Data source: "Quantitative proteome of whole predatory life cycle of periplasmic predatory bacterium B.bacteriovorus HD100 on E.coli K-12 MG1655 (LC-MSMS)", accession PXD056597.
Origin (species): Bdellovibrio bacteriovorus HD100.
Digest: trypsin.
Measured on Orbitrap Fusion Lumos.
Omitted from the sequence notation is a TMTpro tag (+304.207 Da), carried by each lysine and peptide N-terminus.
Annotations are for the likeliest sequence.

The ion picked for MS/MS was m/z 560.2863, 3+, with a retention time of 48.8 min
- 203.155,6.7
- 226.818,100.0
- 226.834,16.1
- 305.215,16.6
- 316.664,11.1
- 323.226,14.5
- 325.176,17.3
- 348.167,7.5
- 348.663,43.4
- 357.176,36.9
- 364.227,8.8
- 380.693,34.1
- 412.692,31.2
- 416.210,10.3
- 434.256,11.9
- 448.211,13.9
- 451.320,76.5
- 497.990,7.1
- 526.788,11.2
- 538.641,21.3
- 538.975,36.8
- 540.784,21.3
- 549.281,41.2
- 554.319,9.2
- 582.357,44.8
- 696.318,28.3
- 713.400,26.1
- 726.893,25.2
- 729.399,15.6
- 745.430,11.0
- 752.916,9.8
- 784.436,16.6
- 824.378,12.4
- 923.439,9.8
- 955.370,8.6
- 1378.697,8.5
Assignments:
| m/z | ion |
|---|---|
| 451.320 | y1 |
| 582.357 | y2 |
| 549.281 | b2 |
| 696.318 | b3 |
| 713.400 | y3 |
| 784.436 | y4 |
| 305.215 | whole tag |
| 824.378 | b4 |
| 434.256 | b1 |
Candidate: EDM[Oxidation]QAAMMK, probability 0.99
PTMs: oxidation on M3 | Calculated mass: 1677.8385 Da | Precursor error: -0.9 ppm | Intensity explained: 33% | Bonds covered: 8 of 8 | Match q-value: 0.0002 | From protein: Peptidyl-prolyl cis-trans isomerase (fkpA, Q6MK44) | Location: 74-82 | Protein's organism: Bdellovibrio bacteriovorus | Precursor neutral mass: 1677.837 Da | Residues the ladder does not order: none